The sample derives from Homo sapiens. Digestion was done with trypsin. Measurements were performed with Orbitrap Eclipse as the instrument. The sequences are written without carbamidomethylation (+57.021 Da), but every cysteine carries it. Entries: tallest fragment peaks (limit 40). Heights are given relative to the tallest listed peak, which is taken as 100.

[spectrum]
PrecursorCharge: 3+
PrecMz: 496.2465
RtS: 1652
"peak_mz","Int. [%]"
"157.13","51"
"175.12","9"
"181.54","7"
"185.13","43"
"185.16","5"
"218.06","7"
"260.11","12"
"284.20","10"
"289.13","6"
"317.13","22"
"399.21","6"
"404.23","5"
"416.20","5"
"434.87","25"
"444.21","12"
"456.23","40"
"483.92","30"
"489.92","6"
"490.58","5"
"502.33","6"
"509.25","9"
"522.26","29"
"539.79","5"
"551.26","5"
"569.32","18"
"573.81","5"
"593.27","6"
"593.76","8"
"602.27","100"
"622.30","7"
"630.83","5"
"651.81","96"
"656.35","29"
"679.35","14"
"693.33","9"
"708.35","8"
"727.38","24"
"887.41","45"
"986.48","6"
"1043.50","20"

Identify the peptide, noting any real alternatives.
ALVCGVCASLGSHR
Certainty: 99%
Other candidates: none

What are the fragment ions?
175.12 is y1 | 399.21 is y3 | 456.23 is y4 | 569.32 is y5 | 656.35 is y6 | 727.38 is y7 | 887.41 is y8 | 444.21 is y8^2+ | 986.48 is y9 | 1043.50 is y10 | 522.26 is y10^2+ | 602.27 is y11^2+ | 651.81 is y12^2+ | 434.87 is y12^3+ | 708.35 is y13^2+ | 185.13 is b2 | 284.20 is b3 | 593.27 is y11-H2O^2+ | 593.76 is y11-NH3^2+ | 157.13 is a2 | 218.06 is int CG | 260.11 is int VC | 317.13 is int VCG | 416.20 is int VCGV